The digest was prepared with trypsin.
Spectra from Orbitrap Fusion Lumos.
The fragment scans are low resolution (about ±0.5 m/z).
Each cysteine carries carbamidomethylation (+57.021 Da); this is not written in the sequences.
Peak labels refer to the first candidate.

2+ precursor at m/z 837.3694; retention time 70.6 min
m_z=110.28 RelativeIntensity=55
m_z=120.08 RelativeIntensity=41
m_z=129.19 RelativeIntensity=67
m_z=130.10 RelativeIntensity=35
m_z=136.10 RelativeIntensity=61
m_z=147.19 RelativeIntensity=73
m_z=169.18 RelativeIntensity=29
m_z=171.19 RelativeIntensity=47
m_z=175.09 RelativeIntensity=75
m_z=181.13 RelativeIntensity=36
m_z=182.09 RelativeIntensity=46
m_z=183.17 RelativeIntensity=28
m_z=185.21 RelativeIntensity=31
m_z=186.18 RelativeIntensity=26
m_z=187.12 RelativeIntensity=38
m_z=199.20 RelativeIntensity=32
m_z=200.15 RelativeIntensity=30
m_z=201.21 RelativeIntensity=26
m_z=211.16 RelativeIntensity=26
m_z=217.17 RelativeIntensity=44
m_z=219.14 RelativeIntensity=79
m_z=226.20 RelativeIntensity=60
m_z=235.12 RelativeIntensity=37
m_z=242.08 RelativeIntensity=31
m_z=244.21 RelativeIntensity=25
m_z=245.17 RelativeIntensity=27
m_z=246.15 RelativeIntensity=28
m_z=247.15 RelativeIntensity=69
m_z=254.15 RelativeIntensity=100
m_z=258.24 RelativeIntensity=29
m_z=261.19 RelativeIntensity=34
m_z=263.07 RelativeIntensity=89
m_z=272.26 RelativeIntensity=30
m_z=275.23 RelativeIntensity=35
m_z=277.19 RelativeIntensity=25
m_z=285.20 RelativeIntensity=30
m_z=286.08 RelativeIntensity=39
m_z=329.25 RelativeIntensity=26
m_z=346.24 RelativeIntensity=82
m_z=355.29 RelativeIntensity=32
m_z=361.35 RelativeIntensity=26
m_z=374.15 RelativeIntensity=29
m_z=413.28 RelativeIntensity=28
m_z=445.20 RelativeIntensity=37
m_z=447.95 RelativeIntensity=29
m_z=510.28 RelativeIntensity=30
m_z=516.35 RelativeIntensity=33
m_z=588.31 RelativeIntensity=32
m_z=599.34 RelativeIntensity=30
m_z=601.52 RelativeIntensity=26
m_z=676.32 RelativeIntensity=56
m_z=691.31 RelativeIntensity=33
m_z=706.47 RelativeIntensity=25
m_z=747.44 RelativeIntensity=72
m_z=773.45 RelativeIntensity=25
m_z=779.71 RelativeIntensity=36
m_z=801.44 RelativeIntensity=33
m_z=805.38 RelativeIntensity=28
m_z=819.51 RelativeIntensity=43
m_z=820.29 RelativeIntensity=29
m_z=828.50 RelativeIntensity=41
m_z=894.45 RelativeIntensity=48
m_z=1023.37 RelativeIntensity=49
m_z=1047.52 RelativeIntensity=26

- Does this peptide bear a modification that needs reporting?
  Yes. Reportable: oxidation on M2.

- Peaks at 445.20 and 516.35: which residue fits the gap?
  The gap comes to 71.15. The residue that fits is alanine (A), residue mass 71.04.

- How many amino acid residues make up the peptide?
  16 residues long.

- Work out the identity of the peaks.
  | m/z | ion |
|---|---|
| 120.08 | imm. F |
| 147.19 | y1 |
| 235.12 | a2 |
| 245.17 | b2-H2O |
| 263.07 | b2 |
| 275.23 | y3 |
| 329.25 | y4-NH3 |
| 346.24 | y4 |
| 374.15 | y8²⁺ |
| 445.20 | y5 |
| 447.95 | y9²⁺ |
| 516.35 | y6 |
| 676.32 | y7 |
| 706.47 | y14²⁺ |
| 747.44 | y8 |
| 828.50 | prec-H2O²⁺ |
| 894.45 | y9 |
| 1023.37 | y10 |

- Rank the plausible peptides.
  DM(ox)LGSMEFACAVAGAK
Estimated confidence: good, 95%

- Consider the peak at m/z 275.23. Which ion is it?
  m/z 275.23: y3, the last 3 residues (GAK), charge 1+.

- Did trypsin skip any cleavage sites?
  None were missed.

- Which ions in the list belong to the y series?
  y1, y3, y4, y5, y6, y7, y8, y9, y10 and y14.

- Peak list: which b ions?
  b2.